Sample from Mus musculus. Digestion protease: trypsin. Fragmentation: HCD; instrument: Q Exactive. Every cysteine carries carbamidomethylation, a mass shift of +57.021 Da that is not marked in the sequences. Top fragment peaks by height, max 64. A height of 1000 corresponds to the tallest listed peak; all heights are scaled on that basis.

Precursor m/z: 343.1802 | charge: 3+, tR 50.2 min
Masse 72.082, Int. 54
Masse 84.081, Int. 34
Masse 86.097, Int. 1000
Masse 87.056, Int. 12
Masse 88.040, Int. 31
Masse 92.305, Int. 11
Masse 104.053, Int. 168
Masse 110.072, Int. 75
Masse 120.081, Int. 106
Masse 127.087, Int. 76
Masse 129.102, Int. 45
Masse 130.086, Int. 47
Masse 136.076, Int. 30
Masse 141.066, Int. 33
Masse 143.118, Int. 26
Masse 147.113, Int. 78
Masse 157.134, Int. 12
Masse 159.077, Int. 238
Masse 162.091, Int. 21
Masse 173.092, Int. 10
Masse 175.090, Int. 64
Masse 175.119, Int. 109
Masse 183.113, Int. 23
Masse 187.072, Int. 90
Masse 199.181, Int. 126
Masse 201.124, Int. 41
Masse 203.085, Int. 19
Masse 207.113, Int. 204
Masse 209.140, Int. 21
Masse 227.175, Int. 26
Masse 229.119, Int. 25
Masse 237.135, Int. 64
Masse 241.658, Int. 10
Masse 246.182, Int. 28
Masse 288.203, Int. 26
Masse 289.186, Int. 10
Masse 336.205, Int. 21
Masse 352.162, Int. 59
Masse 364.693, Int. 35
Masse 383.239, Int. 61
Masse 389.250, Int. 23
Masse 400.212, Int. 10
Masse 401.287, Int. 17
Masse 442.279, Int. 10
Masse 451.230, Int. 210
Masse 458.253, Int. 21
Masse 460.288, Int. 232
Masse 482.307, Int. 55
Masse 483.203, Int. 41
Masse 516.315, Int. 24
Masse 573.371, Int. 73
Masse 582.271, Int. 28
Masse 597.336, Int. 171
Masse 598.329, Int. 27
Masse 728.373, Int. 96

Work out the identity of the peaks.
147.113 y1; 246.182 y2; 383.239 y3; 482.307 y4; 241.658 y4 2+; 597.336 y5; 728.373 y6; 364.693 y6 2+; 400.212 y7 2+; 229.119 b2; 129.102 y1-H2O; 130.086 y1-NH3; 201.124 a2; 159.077 DA-CO internal; 175.090 AM-CO internal; 187.072 DA internal; 203.085 AM internal; 209.140 VH-CO internal; 237.135 VH internal; 336.205 VHV internal; 352.162 DVH internal; 451.230 DVHV internal; 483.203 MDVH internal; 72.082 V immonium; 84.081 K-NH3 immonium; 86.097 L/I immonium; 88.040 D immonium; 104.053 M immonium; 110.072 H immonium

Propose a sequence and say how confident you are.
* IDAMDVHVK (0.99)

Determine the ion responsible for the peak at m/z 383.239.
The peak at m/z 383.239 comes from y3, that is, the last 3 residues (HVK), charge 1+.

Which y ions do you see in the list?
y1, y2, y3, y4, y5, y6 and y7.

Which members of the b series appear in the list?
b2.

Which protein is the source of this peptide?
Prolow-density lipoprotein receptor-related protein 1 (Lrp1, Q91ZX7), residues 3903 to 3911.